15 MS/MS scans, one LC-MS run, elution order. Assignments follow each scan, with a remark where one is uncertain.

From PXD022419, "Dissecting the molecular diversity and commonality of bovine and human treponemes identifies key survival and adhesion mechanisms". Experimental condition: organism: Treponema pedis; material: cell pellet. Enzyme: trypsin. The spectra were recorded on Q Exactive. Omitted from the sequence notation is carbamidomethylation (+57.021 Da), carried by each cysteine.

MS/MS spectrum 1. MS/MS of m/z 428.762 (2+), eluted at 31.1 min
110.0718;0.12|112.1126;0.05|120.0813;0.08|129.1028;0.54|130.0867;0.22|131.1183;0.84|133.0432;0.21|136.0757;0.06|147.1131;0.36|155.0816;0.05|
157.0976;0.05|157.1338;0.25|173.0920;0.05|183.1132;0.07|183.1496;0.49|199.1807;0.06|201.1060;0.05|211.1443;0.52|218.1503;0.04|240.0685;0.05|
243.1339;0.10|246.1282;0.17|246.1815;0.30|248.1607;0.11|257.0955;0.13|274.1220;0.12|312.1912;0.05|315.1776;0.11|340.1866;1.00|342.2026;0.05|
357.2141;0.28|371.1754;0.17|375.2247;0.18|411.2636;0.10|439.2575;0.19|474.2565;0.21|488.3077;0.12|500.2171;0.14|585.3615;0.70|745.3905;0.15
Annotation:
147.1131  y1
375.2247  y3
488.3077  y4
585.3615  y5
173.0920  b2
129.1028  y1-H2O
130.0867  y1-NH3
357.2141  y3-H2O
155.0816  b2-H2O
342.2026  internal-IDL
439.2575  internal-PIDL
Rank 1: TAVPIDLK
Assignment confidence: probable
Calculated monoisotopic mass: 855.5066 Da
From protein: Endonuclease MutS2 (mutS, A0A0B7GZM3)

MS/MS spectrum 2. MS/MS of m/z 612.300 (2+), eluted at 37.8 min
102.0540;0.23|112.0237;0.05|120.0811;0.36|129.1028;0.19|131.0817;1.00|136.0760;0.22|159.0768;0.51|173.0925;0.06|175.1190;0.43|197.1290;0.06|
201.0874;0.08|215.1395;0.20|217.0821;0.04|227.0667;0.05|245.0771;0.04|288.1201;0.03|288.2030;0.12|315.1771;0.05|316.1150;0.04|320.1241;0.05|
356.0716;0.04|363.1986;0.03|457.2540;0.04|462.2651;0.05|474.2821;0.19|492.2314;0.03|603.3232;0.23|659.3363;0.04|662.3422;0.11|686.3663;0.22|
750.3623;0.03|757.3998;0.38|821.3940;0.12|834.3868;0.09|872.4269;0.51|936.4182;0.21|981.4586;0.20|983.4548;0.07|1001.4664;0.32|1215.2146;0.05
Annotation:
175.1190  y1
363.1986  y3
462.2651  y4
662.3422  y6
834.3868  y8
981.4586  y9
102.0540  a1
215.1395  a2
316.1150  internal-DAE
320.1241  internal-FGD
120.0811  Imm-F
Rank 1: EIFGDAEVSTR
Assignment confidence: likely
Probably mixed in: SAEDAM(ox)EWIR (2+, m/z 612.27): b2 159.0768, b3 288.1201, y2 288.2030, y3 474.2821, y4 603.3232, y5 750.3623, y6 821.3940, y7 936.4182

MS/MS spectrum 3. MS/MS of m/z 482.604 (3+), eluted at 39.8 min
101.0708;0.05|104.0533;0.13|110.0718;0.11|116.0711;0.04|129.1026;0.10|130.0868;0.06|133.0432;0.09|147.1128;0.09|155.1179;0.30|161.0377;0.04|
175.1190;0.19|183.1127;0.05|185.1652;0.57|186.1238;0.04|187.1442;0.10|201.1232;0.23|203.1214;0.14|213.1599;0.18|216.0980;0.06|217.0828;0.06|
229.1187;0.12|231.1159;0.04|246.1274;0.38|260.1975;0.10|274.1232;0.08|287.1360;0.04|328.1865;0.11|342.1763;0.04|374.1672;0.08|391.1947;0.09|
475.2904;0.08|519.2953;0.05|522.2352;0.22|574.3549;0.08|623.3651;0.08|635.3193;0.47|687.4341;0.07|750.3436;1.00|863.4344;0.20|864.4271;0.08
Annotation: -
Rank 1: no reliable match
Some peaks fit a peptide that may have been co-isolated: VLDLMSER (2+, m/z 481.75): y1 175.1190, b2 213.1599, b3 328.1865, y3 391.1947, y4 522.2352, y5 635.3193, y6 750.3436, y7 863.4344

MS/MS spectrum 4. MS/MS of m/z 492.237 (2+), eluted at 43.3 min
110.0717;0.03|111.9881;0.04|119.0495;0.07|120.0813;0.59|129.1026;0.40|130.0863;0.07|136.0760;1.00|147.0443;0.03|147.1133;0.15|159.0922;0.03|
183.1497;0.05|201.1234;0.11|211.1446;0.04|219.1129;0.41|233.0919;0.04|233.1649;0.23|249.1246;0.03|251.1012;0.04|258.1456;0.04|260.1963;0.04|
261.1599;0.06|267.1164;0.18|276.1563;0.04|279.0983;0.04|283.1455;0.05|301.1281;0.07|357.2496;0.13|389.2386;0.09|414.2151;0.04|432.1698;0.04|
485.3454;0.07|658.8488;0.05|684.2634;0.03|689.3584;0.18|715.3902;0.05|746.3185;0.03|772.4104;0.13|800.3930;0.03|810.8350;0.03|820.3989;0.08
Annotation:
147.1133  y1
276.1563  y2
389.2386  y3
689.3584  y5
820.3989  y6
129.1026  y1-H2O
130.0863  y1-NH3
258.1456  y2-H2O
267.1164  a2
414.2151  internal-NWI
432.1698  internal-MNW
136.0760  Imm-Y
159.0922  Imm-W
Rank 1: YMNWIEK
Assignment confidence: probable
Calculated monoisotopic mass: 982.4582 Da
From protein: Mannosylglycerate hydrolase MGH1-like glycoside hydrolase domain-containing protein (TPE_0731, S5ZKY4)

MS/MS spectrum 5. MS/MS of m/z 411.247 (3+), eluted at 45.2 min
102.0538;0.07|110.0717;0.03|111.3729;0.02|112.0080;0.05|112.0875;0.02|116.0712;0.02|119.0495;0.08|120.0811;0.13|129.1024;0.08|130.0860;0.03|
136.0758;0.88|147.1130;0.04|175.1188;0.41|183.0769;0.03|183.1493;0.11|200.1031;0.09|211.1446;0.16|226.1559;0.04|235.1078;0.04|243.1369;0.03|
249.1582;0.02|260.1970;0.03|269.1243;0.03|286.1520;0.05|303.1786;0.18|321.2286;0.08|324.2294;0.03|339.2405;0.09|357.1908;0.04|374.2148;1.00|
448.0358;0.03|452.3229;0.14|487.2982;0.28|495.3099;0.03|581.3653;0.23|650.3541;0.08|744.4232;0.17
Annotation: -
Rank 1: no confident match
Some peaks fit a peptide that may have been co-isolated: KPLLEYIAQR (3+, m/z 410.91): y1 175.1188, b2 226.1559, y2 303.1786, b3 339.2405, y3 374.2148, b4 452.3229, y4 487.2982, b5 581.3653

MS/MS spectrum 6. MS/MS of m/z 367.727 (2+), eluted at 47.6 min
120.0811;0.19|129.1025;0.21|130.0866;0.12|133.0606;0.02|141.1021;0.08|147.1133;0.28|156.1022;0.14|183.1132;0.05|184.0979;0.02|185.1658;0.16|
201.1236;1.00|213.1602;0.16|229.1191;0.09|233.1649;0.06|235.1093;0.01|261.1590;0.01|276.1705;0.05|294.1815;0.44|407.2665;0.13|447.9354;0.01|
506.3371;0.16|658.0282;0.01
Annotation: -
Rank 1: no peptide assigned

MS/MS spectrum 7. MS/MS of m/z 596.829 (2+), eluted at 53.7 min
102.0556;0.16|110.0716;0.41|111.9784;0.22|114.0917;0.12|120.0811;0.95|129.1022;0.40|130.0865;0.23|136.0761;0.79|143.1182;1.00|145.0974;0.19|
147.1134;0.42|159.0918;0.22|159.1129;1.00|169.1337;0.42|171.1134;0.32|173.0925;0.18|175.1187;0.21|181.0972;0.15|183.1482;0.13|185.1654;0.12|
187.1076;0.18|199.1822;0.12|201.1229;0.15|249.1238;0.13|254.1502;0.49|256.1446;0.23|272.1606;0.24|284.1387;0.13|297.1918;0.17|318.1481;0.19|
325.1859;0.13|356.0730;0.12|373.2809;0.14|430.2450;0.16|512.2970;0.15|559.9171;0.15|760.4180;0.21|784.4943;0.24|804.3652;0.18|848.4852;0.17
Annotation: -
Rank 1: not identified

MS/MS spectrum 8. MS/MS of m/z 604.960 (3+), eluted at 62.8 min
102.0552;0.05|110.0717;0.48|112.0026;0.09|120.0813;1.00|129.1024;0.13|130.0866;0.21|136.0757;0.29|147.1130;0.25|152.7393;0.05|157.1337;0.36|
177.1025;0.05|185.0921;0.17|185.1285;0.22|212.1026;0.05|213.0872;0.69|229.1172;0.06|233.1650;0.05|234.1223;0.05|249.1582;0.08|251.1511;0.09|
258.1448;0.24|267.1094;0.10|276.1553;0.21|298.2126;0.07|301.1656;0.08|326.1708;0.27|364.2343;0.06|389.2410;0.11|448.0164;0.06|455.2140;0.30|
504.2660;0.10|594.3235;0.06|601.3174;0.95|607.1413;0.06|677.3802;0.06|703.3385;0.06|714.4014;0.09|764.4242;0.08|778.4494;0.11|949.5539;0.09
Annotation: -
Rank 1: unidentified
Some peaks fit a peptide that may have been co-isolated: ALILHETLGFLPDIEK (3+, m/z 603.68): y1 147.1130, b2 185.1285, y2 276.1553, b3 298.2126, y3 389.2410, y4 504.2660, y5 601.3174, y6 714.4014, b7 778.4494

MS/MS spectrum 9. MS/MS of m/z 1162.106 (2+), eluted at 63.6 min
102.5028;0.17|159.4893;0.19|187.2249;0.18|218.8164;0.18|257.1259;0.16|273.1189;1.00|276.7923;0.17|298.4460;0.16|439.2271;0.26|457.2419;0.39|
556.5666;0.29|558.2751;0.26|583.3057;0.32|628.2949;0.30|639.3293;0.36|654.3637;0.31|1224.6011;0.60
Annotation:
639.3293  y5
1224.6011  y11
273.1189  b3
457.2419  b5
439.2271  b5-H2O
257.1259  internal-GAQ
Rank 1: TGNIALTSIDIETGAQVTDYIK
Assignment confidence: possible

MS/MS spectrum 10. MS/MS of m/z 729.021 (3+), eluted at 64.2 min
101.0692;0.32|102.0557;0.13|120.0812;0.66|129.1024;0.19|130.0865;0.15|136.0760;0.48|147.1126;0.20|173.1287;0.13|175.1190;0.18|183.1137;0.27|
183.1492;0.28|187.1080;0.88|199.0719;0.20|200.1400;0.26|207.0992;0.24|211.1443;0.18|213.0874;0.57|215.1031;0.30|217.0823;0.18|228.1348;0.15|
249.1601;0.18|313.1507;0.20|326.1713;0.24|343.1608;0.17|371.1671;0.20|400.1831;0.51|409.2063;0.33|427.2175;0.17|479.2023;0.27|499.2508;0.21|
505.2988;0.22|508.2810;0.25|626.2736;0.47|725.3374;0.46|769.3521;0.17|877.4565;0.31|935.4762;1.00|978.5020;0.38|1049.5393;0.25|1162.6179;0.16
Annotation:
175.1190  y1
479.2023  y4
626.2736  y5
725.3374  y6
935.4762  y8
228.1348  b2
101.0692  a1
200.1400  a2
313.1507  internal-NTP
102.0557  Imm-E
120.0812  Imm-F
Rank 1: QVISEFMAENTPIVFGSCR
Assignment confidence: probable
Calculated monoisotopic mass: 2184.0344 Da
From protein: Cytidine deaminase (cdd, S5ZPX8)
Probably mixed in: DVQGVPDITVLATGSEVSTAVK (3+, m/z 729.39): y1 147.1126, b2 215.1031, b3 343.1608, b4 400.1831, b5 499.2508, y5 505.2988, y9 877.4565

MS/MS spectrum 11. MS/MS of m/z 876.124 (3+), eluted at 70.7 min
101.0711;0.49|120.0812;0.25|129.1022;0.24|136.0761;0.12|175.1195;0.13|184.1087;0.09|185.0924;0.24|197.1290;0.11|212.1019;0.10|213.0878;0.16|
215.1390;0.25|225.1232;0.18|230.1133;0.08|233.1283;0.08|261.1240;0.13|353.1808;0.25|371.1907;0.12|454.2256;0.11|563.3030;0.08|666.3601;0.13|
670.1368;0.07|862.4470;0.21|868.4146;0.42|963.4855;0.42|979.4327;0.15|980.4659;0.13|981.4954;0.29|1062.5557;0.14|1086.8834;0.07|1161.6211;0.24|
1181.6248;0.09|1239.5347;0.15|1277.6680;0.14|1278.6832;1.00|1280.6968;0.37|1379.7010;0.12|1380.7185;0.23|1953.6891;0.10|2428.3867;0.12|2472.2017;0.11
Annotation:
563.3030  y5
862.4470  y8
963.4855  y9
1062.5557  y10
1161.6211  y11
979.4327  b9
1239.5347  b11
129.1022  y1-H2O
120.0812  Imm-F
136.0761  Imm-Y
Rank 1: IKSDDSFGEPYIIVVTGLEDSTLK
Assignment confidence: probable
Calculated monoisotopic mass: 2625.3425 Da
From protein: DNA-binding response regulator (TPE_0270, S6A2K7)

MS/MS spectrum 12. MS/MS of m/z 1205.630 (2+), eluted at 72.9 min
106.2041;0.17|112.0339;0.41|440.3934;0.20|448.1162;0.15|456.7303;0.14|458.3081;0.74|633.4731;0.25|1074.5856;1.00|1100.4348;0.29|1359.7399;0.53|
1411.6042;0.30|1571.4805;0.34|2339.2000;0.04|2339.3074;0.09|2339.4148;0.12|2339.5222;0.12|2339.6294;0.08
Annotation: -
Rank 1: unassigned

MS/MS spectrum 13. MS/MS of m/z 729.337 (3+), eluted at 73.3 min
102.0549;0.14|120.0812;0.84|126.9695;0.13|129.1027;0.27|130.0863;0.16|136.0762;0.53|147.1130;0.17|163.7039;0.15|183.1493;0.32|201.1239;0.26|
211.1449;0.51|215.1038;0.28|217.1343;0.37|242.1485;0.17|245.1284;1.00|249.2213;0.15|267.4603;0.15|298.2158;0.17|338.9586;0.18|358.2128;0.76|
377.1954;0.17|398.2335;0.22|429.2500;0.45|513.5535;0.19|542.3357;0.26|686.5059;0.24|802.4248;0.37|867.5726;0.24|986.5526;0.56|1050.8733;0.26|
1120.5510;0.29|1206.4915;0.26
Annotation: -
Rank 1: unknown

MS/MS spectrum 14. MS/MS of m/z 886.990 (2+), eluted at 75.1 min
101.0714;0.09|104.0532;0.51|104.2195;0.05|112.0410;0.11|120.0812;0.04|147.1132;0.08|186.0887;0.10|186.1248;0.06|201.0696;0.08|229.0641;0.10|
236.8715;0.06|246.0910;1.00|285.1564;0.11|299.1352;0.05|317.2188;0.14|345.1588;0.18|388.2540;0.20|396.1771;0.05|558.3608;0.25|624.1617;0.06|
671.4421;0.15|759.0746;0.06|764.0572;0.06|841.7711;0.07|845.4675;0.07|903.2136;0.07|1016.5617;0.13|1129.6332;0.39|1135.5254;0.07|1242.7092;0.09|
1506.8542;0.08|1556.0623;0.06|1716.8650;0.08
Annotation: -
Rank 1: unassigned
Some peaks fit a peptide that may have been co-isolated: MNVGQILESELGLAGLK (2+, m/z 886.49): y1 147.1132, b2 246.0910, y3 317.2188, b3 345.1588, y4 388.2540, y6 558.3608, y7 671.4421, y10 1016.5617

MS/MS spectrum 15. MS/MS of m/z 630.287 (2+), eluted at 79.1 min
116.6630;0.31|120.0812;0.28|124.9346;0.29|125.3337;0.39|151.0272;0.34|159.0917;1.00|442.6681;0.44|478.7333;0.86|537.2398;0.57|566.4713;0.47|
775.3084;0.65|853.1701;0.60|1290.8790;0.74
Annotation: -
Rank 1: no confident match